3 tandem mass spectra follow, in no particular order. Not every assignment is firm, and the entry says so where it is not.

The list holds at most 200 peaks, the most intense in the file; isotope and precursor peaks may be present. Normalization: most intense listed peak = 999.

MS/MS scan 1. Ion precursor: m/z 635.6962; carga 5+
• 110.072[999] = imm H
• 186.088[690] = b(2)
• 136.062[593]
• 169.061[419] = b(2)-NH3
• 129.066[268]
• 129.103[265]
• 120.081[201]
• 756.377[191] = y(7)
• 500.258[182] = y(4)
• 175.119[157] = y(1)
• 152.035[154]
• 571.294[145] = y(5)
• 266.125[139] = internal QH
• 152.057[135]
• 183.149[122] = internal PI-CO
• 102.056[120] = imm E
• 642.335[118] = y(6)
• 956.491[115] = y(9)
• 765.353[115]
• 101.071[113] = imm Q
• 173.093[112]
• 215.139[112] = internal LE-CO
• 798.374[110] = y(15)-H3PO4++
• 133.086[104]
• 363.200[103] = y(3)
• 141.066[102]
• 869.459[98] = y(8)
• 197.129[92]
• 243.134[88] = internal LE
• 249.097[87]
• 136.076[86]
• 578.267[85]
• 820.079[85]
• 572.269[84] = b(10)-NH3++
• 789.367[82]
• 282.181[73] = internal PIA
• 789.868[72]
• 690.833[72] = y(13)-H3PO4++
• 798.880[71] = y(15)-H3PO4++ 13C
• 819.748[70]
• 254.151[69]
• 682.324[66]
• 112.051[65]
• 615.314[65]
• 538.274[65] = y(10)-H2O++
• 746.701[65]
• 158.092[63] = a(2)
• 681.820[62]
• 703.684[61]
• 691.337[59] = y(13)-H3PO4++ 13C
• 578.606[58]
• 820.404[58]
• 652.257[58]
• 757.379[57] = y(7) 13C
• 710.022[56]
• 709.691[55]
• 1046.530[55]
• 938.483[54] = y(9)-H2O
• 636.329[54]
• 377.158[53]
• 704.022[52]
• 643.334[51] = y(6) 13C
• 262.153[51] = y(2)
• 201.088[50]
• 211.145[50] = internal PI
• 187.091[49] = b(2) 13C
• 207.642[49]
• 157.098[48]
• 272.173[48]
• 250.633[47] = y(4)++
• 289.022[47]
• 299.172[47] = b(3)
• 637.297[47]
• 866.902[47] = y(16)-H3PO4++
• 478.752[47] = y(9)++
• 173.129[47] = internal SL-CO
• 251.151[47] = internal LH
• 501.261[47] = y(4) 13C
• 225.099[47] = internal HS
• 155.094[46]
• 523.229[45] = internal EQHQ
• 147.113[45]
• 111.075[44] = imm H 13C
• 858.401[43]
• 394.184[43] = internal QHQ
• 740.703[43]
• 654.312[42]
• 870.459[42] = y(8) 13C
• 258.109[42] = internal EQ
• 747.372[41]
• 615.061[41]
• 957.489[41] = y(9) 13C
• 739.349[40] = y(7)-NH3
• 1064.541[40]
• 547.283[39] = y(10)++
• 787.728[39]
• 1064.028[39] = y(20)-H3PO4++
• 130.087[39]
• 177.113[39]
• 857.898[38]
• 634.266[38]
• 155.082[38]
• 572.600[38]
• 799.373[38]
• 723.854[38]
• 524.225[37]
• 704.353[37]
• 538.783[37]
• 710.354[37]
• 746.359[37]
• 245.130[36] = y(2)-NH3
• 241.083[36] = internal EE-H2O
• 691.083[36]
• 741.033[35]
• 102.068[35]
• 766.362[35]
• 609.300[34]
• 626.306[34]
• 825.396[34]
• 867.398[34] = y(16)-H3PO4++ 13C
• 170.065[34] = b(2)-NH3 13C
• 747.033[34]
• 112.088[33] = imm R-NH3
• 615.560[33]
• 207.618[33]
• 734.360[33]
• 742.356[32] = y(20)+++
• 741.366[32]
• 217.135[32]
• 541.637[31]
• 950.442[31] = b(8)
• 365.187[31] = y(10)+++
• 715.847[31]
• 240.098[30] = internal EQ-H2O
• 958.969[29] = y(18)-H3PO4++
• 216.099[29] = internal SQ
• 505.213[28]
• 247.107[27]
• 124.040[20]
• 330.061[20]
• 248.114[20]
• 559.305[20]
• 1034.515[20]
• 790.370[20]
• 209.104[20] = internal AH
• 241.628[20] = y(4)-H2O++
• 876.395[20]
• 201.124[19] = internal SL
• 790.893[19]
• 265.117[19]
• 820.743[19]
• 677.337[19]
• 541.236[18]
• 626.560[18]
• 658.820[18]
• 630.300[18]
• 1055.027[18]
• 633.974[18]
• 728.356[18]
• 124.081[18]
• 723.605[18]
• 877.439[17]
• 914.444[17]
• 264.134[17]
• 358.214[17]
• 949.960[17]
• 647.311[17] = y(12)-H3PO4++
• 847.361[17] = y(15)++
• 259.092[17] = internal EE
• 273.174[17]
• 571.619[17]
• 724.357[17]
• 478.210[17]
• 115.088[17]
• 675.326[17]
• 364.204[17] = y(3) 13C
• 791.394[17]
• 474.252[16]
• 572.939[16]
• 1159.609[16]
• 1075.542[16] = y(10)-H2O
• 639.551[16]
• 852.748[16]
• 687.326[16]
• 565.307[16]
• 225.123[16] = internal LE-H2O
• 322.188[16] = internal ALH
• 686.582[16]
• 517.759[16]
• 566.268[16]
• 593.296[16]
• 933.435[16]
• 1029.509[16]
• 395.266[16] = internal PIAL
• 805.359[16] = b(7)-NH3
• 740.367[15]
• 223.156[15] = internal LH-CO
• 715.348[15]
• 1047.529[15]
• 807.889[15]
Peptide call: GQLEEQHQPIALHSQSS(+79.97)MHSLNAAHTSR
ID confidence: 50%
Could also be: GQLEEQHQPIALHSQS(+79.97)SMHSLNAAHTSR (35%); GQLEEQHQPIALHS(+79.97)QSSMHSLNAAHTSR (10%)

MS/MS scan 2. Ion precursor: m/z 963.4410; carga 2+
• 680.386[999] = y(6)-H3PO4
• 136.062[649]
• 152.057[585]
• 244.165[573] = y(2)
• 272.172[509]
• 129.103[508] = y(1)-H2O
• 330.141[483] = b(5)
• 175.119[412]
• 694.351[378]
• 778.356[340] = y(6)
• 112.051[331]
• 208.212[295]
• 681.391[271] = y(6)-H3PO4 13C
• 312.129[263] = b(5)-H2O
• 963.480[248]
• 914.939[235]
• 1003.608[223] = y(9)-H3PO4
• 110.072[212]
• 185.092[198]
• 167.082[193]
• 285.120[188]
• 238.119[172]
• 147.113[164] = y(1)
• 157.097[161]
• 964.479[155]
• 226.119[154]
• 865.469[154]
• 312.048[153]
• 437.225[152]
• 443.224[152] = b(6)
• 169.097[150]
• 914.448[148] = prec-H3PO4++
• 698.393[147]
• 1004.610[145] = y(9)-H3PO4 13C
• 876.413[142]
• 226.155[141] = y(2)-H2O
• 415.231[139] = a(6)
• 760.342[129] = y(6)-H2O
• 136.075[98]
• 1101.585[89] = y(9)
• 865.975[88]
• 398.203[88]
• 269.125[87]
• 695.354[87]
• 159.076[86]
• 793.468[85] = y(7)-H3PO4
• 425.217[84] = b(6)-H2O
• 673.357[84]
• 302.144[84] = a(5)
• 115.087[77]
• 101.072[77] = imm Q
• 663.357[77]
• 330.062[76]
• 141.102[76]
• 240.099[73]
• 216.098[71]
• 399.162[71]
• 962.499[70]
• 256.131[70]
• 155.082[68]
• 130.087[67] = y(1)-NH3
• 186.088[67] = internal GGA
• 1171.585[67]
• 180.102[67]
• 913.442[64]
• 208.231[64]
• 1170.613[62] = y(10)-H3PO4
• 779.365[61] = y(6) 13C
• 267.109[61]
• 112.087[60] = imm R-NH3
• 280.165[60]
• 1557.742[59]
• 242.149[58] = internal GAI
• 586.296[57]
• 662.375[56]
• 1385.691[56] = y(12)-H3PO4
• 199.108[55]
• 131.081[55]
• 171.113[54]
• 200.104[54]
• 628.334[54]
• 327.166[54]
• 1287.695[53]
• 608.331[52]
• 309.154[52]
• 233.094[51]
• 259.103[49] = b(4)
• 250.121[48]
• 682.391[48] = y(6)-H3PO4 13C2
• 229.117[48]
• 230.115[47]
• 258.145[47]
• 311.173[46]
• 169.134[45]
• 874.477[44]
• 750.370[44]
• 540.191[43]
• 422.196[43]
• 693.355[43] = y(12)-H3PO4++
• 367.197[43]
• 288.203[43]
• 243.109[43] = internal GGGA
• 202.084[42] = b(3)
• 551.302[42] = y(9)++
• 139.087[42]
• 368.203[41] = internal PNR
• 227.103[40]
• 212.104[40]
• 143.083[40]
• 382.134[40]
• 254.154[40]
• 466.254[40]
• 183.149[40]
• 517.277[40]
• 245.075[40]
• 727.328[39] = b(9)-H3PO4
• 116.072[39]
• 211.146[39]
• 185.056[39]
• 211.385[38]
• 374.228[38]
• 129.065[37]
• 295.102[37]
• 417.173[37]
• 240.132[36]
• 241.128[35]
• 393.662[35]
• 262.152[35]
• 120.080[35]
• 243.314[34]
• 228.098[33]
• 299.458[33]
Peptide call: SGGGAISQS(+79.97)PIIPNRS(+79.97)PK
ID confidence: 60%
Could also be: SGGGAIS(+79.97)QSPIIPNRS(+79.97)PK (25%)

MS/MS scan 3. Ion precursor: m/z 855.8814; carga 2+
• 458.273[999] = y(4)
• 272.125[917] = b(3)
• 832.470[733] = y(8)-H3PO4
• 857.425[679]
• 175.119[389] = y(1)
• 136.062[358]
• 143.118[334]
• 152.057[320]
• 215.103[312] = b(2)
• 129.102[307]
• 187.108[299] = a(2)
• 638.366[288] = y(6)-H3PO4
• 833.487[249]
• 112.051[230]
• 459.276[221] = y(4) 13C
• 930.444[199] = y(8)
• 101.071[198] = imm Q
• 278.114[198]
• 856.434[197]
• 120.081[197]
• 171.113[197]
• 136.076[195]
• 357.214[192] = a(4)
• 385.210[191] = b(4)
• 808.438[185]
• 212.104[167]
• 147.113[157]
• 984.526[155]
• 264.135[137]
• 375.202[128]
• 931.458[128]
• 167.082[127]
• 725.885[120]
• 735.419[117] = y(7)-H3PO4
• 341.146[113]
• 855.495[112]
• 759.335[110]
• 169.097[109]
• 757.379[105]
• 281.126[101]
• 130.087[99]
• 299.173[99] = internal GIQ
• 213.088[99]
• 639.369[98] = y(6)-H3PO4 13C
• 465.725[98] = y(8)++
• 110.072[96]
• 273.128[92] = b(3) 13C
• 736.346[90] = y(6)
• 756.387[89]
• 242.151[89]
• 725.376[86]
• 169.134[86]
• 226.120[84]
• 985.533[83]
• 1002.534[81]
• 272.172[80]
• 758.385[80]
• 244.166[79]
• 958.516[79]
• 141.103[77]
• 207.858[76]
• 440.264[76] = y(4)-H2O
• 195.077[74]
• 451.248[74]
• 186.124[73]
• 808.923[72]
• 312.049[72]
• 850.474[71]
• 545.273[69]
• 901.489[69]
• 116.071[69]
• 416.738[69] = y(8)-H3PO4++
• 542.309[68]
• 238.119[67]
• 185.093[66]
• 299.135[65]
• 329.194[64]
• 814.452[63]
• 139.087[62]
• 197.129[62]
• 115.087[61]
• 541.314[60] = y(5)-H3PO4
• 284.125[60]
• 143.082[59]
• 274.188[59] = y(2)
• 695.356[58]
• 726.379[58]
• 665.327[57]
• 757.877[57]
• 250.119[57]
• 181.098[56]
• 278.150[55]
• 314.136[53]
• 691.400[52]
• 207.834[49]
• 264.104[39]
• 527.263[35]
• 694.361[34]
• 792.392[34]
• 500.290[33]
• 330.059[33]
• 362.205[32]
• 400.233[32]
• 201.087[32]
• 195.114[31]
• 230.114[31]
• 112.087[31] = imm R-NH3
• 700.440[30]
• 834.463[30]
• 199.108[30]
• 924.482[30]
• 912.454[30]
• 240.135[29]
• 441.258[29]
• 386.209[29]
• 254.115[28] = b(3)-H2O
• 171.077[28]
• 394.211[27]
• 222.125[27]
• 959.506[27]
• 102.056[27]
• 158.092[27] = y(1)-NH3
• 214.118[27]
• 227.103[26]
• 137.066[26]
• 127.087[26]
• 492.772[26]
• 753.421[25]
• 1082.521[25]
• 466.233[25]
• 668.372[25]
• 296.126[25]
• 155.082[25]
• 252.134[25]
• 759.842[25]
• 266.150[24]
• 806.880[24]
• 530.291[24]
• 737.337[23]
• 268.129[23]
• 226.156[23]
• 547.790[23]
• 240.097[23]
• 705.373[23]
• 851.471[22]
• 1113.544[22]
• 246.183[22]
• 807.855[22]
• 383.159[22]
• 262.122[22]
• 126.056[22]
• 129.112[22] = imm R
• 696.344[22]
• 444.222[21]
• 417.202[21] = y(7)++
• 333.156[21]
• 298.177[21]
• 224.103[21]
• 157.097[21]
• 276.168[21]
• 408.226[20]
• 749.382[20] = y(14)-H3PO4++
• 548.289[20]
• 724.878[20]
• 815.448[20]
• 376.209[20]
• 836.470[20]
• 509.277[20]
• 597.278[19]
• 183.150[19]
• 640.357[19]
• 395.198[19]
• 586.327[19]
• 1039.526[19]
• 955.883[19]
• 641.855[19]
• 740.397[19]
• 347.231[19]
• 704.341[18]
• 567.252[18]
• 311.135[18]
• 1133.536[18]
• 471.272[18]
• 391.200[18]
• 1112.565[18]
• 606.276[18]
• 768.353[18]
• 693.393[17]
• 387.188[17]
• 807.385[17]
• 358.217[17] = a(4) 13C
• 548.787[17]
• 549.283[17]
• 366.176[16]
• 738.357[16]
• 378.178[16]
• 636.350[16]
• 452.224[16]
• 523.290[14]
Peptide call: DVGIQTS(+79.97)PPPT(+79.97)PSVR
ID confidence: 50%
Could also be: DVGIQT(+79.97)SPPPT(+79.97)PSVR (45%)

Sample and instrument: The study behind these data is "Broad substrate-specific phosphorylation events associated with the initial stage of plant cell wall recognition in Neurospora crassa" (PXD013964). The biological material was derived from Neurospora crassa. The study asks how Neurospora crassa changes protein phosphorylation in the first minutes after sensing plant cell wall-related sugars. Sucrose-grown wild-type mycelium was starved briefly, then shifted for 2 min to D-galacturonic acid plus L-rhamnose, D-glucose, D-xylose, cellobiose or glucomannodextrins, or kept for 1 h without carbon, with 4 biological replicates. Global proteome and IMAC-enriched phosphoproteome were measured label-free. Sample conditions: strain: FGSC 2489; genotype: wild type; medium: Vogel's salts, pre-grown on 2% sucrose; treatment: cellobiose; dose: 0.5%; time: 2 minute; extract: IMAC phosphopeptide enrichment. Enzyme: trypsin. The measurements were made on Q Exactive.